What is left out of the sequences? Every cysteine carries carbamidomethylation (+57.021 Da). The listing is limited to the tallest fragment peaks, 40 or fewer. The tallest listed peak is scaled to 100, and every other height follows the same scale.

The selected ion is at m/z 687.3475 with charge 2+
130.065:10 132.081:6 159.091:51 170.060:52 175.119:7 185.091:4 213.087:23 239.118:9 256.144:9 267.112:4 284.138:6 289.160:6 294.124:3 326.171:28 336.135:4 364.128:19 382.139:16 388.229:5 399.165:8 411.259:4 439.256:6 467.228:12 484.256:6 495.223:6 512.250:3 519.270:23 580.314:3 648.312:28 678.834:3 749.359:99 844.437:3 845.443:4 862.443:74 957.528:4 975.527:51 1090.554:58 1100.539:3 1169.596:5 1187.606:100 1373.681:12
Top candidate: WPDLLTEMVNR
Match probability: 0.99
Elemental formula: C61H96N16O18S
Monoisotopic mass: 1372.6809 Da
Error: -0.3 ppm
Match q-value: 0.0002
Measured neutral mass: 1372.680 Da
Assignments:
130.065 10 ?
132.081 6 ?
159.091 51 imm. W
170.060 52 ?
175.119 7 y1
185.091 4 int PD-CO
213.087 23 int PD
239.118 9 ?
256.144 9 a2
267.112 4 ?
284.138 6 b2
289.160 6 y2
294.124 3 ?
326.171 28 int PDL
336.135 4 ?
364.128 19 ?
382.139 16 ?
388.229 5 y3
399.165 8 b3
411.259 4 ?
439.256 6 int PDLL
467.228 12 ?
484.256 6 a4
495.223 6 ?
512.250 3 b4
519.270 23 y4
580.314 3 ?
648.312 28 y5
678.834 3 p-NH3++
749.359 99 y6
844.437 3 y7-H2O
845.443 4 ?
862.443 74 y7
957.528 4 ?
975.527 51 y8
1090.554 58 y9
1100.539 3 ?
1169.596 5 y10-H2O
1187.606 100 y10
1373.681 12 p

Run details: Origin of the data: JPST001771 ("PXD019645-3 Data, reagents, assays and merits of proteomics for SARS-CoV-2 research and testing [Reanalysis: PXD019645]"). Sample details: material: cells. Peptides were generated by digestion with trypsin. Recorded on Orbitrap Fusion Lumos.